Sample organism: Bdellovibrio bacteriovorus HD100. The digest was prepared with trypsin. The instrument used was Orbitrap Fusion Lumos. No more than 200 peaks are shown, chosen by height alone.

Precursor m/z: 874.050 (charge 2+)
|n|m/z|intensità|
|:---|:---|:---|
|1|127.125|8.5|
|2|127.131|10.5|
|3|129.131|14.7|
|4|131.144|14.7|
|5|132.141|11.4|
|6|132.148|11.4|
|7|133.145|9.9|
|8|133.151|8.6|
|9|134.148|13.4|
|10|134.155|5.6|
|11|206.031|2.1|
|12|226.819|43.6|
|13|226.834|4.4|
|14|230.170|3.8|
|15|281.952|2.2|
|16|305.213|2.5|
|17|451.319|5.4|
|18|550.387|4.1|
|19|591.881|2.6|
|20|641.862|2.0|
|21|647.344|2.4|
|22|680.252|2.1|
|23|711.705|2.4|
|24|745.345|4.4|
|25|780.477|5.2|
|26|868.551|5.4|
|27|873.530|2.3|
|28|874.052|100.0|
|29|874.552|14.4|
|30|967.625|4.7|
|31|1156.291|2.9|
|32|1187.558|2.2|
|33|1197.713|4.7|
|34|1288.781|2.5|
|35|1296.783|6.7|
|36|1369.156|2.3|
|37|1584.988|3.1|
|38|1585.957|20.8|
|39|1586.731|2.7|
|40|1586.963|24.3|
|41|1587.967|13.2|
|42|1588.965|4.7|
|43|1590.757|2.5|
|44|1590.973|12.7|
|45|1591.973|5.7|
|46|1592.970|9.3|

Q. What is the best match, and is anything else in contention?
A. (+304.21)-MK(+304.21)VTEVK(+304.21), very likely, 95%

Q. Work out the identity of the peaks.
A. 127.125 reporter ion, 127.131 reporter ion, 129.131 reporter ion, 131.144 reporter ion, 132.141 reporter ion, 132.148 reporter ion, 133.145 reporter ion, 133.151 reporter ion, 134.148 reporter ion, 134.155 reporter ion, 305.213 cleaved tag, 451.319 y1, 550.387 y2, 780.477 y4, 868.551 b2, 874.052 prec^2, 874.552 prec^2 iso1, 967.625 b3, 1197.713 b5, 1296.783 b6

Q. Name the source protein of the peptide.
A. Putative septation protein SpoVG (spoVG, Q6MJH6), residues 1 to 7.

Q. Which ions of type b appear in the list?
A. b2, b3, b5 and b6.